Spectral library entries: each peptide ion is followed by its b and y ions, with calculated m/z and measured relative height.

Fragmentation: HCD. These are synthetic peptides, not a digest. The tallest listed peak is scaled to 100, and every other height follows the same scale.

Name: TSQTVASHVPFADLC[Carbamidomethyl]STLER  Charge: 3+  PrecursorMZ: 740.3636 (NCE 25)
175.119 17 y1
304.162 5 y2
383.182 21 y6++
406.698 7 b8++
417.246 9 y3
439.724 15 y7++
456.233 6 b9++
497.237 9 y8++
504.759 13 b10++
518.293 15 y4
578.293 12 b11++
605.325 57 y5
654.816 65 y11++
671.325 27 b13++
704.350 12 y12++
727.867 10 b14++
765.356 100 y6
772.880 10 y13++
812.390 11 b8
816.396 19 y14++
851.914 45 y15++
878.440 18 y7
901.449 51 y16++
911.458 59 b9
951.973 41 y17++
993.467 37 y8
1064.504 19 y9
1211.573 12 y10
1308.625 50 y11
1341.643 13 b13

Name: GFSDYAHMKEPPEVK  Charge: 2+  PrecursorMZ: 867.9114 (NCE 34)
147.113 20 y1
205.097 12 b2
246.181 26 y2
292.129 4 b3
407.156 4 b4
472.277 18 y4
547.787 5 y9++
569.329 100 y5
583.305 4 y10++
632.277 4 b11++
641.257 4 b6
664.837 5 y11++
698.372 8 y6
745.324 5 b13++
765.867 8 y13++
778.315 20 b7
794.859 4 b14++
826.467 11 y7
909.356 23 b8
957.507 11 y8
1037.451 11 b9
1094.566 16 y9
1165.603 5 y10
1166.494 26 b10
1489.642 3 b13

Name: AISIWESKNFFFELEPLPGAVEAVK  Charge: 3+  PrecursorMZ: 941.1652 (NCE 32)
147.113 6 y1
185.128 17 b2
246.181 2 y2
272.160 22 b3
273.168 4 y5++
317.218 5 y3
385.245 7 b4
385.724 25 y8++
442.266 2 y9++
446.261 11 y4
490.792 3 y10++
515.272 2 b9++
545.329 8 y5
571.324 5 b5
588.806 4 b10++
616.366 3 y6
662.340 4 b11++
673.388 7 y7
700.366 6 b6
735.874 2 b12++
770.441 91 y8
787.398 3 b7
800.396 3 b13++
915.493 2 b8
980.578 100 y10
1029.536 7 b9
1109.620 12 y11
1176.605 10 b10
1222.704 5 y12
1288.657 1 b23++
1323.673 7 b11
1351.747 2 y13
1470.742 1 b12
1498.815 2 y14
1599.784 2 b13

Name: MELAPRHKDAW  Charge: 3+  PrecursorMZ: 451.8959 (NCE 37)
205.097 100 y1
261.090 46 b2
276.134 33 y2
391.161 2 y3
406.712 1 y6++
455.238 62 y7++
490.757 43 y8++
519.256 10 y4
547.299 23 y9++
611.820 14 y10++
656.315 13 y5
812.416 9 y6
909.469 86 y7
980.506 34 y8
1093.590 4 y9

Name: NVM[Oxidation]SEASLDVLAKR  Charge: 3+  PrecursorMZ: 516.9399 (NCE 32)
175.119 38 y1
214.119 39 b2
244.171 9 y4++
293.705 18 y5++
303.214 18 y2
351.219 9 y6++
361.154 17 b3
374.251 52 y3
407.761 11 y7++
451.277 28 y8++
486.795 39 y9++
487.335 61 y4
551.317 24 y10++
586.404 53 y5
594.833 89 y11++
648.266 4 b6
668.350 100 y12++
701.430 93 y6
717.885 3 y13++
735.298 3 b7
814.515 37 y7
901.547 76 y8
972.584 70 y9
1101.626 17 y10
1188.658 11 y11

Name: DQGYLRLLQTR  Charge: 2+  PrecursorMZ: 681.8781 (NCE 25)
175.119 3 y1
244.093 1 b2
276.167 1 y2
301.114 1 b3
404.225 1 y3
464.178 1 b4
517.309 1 y4
560.335 1 y9++
624.365 100 y10++
630.393 1 y5
959.531 1 b8
1087.589 1 b9
1188.637 2 b10